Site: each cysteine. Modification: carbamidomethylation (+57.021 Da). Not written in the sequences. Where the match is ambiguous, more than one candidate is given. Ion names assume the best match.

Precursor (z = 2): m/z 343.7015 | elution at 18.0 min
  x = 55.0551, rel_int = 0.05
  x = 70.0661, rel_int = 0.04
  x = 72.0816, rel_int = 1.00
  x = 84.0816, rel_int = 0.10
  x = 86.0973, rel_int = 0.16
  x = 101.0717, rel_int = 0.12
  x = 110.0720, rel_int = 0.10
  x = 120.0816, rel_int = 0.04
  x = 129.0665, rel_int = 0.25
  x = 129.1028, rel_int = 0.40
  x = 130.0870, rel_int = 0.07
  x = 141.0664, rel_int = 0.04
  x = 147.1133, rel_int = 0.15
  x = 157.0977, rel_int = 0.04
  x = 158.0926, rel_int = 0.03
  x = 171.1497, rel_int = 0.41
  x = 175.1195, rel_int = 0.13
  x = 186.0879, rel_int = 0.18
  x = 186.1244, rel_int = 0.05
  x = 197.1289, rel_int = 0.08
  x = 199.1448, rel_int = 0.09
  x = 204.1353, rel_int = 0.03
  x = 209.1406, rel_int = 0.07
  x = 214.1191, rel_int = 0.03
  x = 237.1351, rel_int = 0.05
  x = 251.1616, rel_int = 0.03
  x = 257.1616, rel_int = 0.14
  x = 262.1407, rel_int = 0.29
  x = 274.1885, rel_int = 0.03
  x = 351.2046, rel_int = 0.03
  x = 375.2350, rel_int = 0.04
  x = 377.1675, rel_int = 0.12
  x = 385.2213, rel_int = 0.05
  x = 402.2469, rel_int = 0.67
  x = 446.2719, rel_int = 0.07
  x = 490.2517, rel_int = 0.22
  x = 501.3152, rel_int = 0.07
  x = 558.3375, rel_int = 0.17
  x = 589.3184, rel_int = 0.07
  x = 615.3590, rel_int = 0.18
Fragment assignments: 72.0816 (Imm-V), 402.2469 (y(4)+), 129.1028 (int(GV-CO)), 129.0665 (b(2)+), 615.3590 (y(7)+), 186.0879 (b(3)+), 558.3375 (y(6)+), 86.0973 (Imm-L/I), 175.1195 (y(1)+), 101.0717 (a(2)+), 501.3152 (y(5)+), 385.2213 (y(4)-NH3+), 157.0977 (int(GV)), 158.0926 (a(3)+), 214.1191 (int(GGV)), 251.1616 (y(5)++)
Potential peptides:
- AGGVGGLR [0.98]
Mods: none
Molecular formula: C28H51N11O9
Monoisotopic mass: 685.3871 Da
Cleavages seen: 5 of 7
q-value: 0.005
From protein: Nucleoplasmin-3 (NPM3, O75607)
Residues: 20-27
Residues whose order the peaks leave open: G5-L7

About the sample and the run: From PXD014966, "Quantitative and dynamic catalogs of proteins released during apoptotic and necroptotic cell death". Origin (species): Homo sapiens. The sample: time: 1 h; method: label-free. Protease: trypsin. Peptide fragmentation: HCD.